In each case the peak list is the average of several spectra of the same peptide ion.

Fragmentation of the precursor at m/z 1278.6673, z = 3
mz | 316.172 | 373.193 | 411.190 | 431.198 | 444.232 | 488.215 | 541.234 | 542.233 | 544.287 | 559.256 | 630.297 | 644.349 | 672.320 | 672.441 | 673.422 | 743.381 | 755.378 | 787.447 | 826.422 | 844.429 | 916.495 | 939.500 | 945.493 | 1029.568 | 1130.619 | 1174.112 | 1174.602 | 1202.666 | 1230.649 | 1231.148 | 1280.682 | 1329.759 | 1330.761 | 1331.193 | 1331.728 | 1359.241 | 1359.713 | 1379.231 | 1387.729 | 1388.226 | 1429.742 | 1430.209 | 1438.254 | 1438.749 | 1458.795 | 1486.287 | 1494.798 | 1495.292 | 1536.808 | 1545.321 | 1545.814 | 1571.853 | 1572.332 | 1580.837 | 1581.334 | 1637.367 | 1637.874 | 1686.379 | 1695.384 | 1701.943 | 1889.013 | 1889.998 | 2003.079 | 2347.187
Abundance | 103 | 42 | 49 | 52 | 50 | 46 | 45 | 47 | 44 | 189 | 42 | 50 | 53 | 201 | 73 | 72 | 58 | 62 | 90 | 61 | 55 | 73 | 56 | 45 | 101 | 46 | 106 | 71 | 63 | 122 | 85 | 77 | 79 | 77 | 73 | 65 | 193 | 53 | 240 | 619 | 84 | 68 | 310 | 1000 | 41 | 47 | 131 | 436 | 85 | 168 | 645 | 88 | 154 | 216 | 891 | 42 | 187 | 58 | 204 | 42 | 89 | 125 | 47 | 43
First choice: AM[Oxidation]LQDIATLTGGTVISEEIGM[Oxidation]VLEKATLEDLGQAKR
Est. probability: 60%
Peak assignments:
787.45,y7
916.50,y8
1029.57,y9
1130.62,y10
1329.76,y12
1458.80,y13
1571.85,y14
1330.76,y12 iso1

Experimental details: The material is from Escherichia coli. The method of fragmentation was HCD.